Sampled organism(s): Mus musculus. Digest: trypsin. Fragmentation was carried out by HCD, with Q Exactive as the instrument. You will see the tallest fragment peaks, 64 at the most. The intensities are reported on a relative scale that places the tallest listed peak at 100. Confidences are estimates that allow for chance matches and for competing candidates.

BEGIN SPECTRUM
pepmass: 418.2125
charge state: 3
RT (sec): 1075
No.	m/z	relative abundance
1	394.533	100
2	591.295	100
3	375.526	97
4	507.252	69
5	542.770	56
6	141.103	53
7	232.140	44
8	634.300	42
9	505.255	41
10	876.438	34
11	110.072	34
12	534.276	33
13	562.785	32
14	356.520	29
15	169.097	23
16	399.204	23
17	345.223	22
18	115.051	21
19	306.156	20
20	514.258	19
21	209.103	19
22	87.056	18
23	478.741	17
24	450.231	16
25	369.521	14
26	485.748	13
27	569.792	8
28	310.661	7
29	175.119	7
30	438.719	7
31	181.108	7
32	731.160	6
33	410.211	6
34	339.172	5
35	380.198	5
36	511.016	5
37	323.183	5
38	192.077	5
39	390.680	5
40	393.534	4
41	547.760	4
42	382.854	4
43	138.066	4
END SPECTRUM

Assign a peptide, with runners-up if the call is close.
APAHK(+114.04)EC(+57.02)LGR
Match confidence: very high, 99%

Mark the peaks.
imm. H at 110.072, a2+ at 141.103, b2+ at 169.097, y1+ at 175.119, AH-CO internal at 181.108, AH internal at 209.103, y2+ at 232.140, PAH internal at 306.156, y3+ at 345.223, y9+++ at 394.533, y6++ at 438.719, y4+ at 505.255, y7++ at 507.252, y8++ at 542.770, y9++ at 591.295, y5+ at 634.300, y6+ at 876.438